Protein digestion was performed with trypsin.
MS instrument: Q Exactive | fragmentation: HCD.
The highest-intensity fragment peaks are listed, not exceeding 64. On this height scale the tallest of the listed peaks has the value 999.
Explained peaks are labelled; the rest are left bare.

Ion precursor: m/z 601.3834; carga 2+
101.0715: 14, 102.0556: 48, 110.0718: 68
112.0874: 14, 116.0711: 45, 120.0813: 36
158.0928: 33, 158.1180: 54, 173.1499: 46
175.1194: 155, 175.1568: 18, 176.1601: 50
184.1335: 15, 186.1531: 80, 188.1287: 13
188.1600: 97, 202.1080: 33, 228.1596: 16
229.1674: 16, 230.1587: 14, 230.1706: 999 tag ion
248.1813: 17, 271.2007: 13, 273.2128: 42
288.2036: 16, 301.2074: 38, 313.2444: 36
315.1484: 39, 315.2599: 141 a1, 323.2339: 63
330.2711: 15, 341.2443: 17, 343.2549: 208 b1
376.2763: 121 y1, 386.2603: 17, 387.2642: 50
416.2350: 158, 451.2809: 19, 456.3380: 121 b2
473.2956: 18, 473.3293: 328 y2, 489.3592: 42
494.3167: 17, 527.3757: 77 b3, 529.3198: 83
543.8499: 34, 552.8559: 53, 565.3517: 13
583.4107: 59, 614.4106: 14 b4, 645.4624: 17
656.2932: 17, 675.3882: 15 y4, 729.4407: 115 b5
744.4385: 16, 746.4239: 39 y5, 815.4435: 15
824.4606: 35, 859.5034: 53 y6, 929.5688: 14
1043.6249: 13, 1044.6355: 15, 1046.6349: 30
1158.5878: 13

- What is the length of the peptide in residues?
  Length: 7 residues.

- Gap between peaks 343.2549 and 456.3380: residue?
  They sit 113.0831 apart, and that matches leucine or isoleucine (L/I) (residue mass 113.0841).

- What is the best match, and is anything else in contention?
  [+229.1629]-LIASDPK[+229.1629] (very strong)

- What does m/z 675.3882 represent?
  The identity of the m/z 675.3882 peak is y4: the last 4 residues (SDPK), charge 1+.

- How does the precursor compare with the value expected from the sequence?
  Using the theoretical m/z of 601.3815, one obtains an error of +3.2 ppm.